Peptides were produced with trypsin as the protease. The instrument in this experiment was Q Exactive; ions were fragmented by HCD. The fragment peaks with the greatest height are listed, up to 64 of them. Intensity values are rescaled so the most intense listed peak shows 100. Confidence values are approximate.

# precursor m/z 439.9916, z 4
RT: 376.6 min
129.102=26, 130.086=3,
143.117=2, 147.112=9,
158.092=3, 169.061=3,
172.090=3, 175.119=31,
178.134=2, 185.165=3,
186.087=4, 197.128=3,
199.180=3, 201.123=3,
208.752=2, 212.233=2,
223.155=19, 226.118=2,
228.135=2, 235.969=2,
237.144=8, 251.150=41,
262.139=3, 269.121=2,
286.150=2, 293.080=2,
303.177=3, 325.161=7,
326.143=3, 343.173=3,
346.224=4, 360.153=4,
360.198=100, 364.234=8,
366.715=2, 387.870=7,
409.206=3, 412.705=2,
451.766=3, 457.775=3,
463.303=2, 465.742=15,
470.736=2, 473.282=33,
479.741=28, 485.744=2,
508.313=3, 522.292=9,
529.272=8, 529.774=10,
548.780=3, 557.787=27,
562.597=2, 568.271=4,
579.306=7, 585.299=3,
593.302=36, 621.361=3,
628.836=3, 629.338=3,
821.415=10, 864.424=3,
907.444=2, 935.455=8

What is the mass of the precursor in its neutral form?
The neutral mass is 1755.937 Da, from (m/z − 1.00728) × 4.

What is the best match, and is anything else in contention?
HLLVENDHVGAVIGQR (99%)

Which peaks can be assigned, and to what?
158.092 [y(1)-NH3], 172.090 [y(3)-NH3(2+)], 175.119 [y(1)], 186.087 [internal GQ], 223.155 [a(2)], 228.135 [internal VGA], 237.144 [y(4)(2+)], 251.150 [b(2)], 286.150 [y(2)-NH3], 303.177 [y(2)], 343.173 [y(3)-NH3], 346.224 [b(3)-H2O], 360.198 [y(3)], 364.234 [b(3)], 463.303 [b(4)], 470.736 [b(8)-H2O(2+)], 473.282 [y(4)], 479.741 [b(8)(2+)], 529.272 [b(9)(2+)], 529.774 [b(9)(2+) M+1], 548.780 [b(10)-H2O(2+)], 557.787 [b(10)(2+)], 593.302 [b(11)(2+)], 821.415 [b(7)]

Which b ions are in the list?
b2, b3, b4, b7, b8, b9, b10 and b11.